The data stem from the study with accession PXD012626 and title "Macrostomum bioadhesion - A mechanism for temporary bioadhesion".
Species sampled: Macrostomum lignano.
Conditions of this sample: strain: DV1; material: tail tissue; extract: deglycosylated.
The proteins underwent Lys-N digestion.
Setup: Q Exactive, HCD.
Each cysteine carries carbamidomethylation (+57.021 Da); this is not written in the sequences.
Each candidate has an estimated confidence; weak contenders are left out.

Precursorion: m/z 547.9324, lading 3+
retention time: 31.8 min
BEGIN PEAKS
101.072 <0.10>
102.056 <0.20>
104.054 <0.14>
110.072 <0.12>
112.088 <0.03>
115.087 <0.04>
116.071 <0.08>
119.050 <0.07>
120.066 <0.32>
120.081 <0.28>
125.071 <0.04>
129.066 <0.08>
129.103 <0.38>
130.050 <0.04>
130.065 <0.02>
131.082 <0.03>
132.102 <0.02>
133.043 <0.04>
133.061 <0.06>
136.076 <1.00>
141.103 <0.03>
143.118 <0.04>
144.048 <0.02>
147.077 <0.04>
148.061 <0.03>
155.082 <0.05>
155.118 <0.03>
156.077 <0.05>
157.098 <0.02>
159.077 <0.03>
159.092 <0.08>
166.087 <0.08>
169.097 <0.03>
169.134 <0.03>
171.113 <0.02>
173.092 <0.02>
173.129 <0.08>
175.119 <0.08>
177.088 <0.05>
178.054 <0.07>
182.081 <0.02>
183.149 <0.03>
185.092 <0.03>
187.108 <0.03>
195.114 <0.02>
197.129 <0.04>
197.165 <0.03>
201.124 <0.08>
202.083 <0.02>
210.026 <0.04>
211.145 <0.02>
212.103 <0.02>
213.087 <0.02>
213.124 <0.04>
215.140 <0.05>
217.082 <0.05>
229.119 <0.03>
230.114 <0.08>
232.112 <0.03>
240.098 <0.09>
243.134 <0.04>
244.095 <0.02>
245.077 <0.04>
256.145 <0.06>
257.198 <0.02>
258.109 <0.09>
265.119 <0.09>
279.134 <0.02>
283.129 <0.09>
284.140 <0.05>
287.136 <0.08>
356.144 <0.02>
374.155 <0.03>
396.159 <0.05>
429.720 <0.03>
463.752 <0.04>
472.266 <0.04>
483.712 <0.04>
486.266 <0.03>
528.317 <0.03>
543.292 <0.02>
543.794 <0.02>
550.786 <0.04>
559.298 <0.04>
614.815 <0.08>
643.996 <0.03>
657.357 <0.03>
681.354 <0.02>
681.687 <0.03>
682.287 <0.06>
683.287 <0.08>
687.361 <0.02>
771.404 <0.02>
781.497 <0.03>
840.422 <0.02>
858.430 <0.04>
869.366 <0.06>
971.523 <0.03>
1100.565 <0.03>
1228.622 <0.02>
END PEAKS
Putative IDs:
1. KKGVDENSIEQMYT: 99%
Mods: none
Formula: C69H112N18O26S
Theoretical neutral mass: 1640.7716 Da
Precursor error: +2.3 ppm
Share of listed intensity explained: 55%
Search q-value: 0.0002
Neutral mass: 1640.775 Da
Fragment ions: {"immonium Y": 136.076, "b2(2+)": 129.103, "y1": 120.066, "y1-18": 102.056, "immonium M": 104.054, "immonium Q": 101.072, "EQ-18 internal": 240.098, "y2-18": 265.119, "EQ internal": 258.109, "y2": 283.129, "EQ-28 internal": 230.114, "SI internal": 201.124, "b11(2+)": 614.815, "SI-28 internal": 173.129, "b5-17(2+)": 256.145, "y3-18": 396.159, "DE-28 internal": 217.082, "IE-28 internal": 215.140, "DE internal": 245.077, "b8": 858.430, "b10(2+)": 550.786, "IE internal": 243.134, "b8(2+)": 429.720, "b5": 528.317, "b9(2+)": 486.266, "b10": 1100.565, "b9": 971.523, "b6": 657.357, "b8-18": 840.422, "GV internal": 157.098, "b11": 1228.622, "NS internal": 202.083, "b7": 771.404, "b2": 257.198, "EN internal": 244.095}